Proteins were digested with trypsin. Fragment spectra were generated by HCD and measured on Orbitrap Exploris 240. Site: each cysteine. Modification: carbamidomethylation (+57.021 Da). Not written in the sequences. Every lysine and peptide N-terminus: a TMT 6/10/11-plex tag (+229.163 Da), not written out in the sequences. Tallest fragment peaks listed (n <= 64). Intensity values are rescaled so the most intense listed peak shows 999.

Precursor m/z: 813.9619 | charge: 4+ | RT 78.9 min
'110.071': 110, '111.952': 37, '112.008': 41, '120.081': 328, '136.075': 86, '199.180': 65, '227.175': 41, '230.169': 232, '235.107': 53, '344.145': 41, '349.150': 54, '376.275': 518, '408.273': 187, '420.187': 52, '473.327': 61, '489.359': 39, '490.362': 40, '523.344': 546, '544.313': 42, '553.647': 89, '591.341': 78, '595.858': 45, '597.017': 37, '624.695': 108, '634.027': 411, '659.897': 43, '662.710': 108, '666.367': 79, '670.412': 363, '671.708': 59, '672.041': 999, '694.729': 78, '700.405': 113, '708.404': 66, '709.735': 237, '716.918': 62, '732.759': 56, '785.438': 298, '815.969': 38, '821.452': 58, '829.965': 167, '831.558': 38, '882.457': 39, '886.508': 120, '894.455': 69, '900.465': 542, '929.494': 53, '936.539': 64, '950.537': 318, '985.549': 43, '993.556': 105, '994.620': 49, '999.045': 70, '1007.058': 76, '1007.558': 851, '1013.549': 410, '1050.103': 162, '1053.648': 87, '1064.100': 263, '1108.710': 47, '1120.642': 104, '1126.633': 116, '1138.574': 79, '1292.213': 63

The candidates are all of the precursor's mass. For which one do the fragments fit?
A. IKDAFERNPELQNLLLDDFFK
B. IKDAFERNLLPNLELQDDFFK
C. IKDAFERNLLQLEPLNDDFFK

The peptide is IKDAFERNPELQNLLLDDFFK (A).

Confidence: high, 99%
Labelled peaks: 120.081 is immonium F, 199.180 is LL-CO internal, 227.175 is LL internal, 230.169 is intact tag, 344.145 is LDD internal, 376.275 is y1, 408.273 is b3++, 523.344 is y2, 553.647 is b10+++, 591.341 is b11+++, 634.027 is b12+++, 659.897 is b7++, 670.412 is y3, 672.041 is b13+++, 708.404 is b8-NH3++, 709.735 is b14+++, 716.918 is b8++, 785.438 is y4, 821.452 is b10-NH3++, 829.965 is b10++, 882.457 is y5-H2O, 886.508 is b11++, 900.465 is y5, 950.537 is b12++, 999.045 is b13-NH3++, 1007.558 is b13++, 1013.549 is y6, 1064.100 is b14++, 1120.642 is b15++, 1126.633 is y7, 1292.213 is b18++